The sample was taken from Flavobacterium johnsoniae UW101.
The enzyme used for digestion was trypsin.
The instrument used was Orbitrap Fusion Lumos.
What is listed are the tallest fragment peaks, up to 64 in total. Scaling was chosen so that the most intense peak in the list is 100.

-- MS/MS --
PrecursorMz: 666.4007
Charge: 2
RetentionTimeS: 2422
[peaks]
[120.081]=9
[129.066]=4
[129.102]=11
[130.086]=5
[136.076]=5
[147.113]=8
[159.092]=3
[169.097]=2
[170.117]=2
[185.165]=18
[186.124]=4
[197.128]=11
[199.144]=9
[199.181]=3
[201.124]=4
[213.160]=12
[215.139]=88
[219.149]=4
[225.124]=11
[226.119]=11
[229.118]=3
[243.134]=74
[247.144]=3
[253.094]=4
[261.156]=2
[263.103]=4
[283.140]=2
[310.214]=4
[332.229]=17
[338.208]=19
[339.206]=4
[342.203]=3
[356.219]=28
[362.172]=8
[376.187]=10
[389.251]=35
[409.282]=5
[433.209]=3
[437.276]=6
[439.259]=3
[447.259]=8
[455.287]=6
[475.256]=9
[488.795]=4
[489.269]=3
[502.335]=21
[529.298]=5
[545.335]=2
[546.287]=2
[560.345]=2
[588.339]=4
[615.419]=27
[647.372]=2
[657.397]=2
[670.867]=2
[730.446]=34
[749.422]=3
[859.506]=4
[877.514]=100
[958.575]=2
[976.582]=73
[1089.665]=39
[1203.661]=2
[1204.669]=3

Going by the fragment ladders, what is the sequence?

Precursor m/z 666.4007, charge 2+, neutral mass 1330.787 Da.

For the y series, read from the C-terminus and start from water plus a proton (19.018):
y1 147.113: +128.095 = K
y2 332.229: +185.116 = K(+57.02)
y3 389.251: +57.022 = G
y4 502.335: +113.084 = L/I
y5 615.419: +113.084 = L/I
y6 730.446: +115.027 = D
y7 877.514: +147.068 = F
y8 976.582: +99.068 = V
y9 1089.665: +113.083 = L/I
From the last y ion up to MH+: 242.13 = perhaps E + L/I, or K + N (order unknown)

From a start of one proton (1.007), the b ions read from the N-terminal end:
b2 243.134: +242.127 = perhaps E + L/I, or K + N (order unknown)
b3 356.219: +113.085 = L/I
b4 455.287: +99.068 = V

What the steps support is {242.127}LVFDLLGK(+57.02)K; they leave the rest open. Each L may be isoleucine.

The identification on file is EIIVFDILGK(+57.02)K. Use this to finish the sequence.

EI accounts for the 242.127 gap (calc. 242.127).
The whole peptide comes to 1330.786 Da, against 1330.787 measured.

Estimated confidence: high
Interpreted peaks: 877.514 is y7; 215.139 is a2; 243.134 is b2; 976.582 is y8; 1089.665 is y9; 389.251 is y3; 730.446 is y6; 356.219 is b3; 615.419 is y5; 502.335 is y4; 338.208 is b3-H2O; 185.165 is IV-CO internal; 332.229 is y2; 213.160 is IV internal; 129.102 is y1-H2O; 225.124 is b2-H2O; 376.187 is FDI internal; 475.256 is IVFD internal; 120.081 is imm(F); 362.172 is VFD internal; 147.113 is y1; 455.287 is b4; 437.276 is b4-H2O; 130.086 is y1-NH3; 263.103 is FD internal; 201.124 is DI-CO internal; 219.149 is VF-CO internal; 859.506 is y7-H2O; 488.795 is y8++; 489.269 is FDIL internal; 439.259 is y7++; 342.203 is DIL internal; 247.144 is VF internal; 229.118 is DI internal; 958.575 is y8-H2O; 545.335 is y9++; 657.397 is precursor-H2O++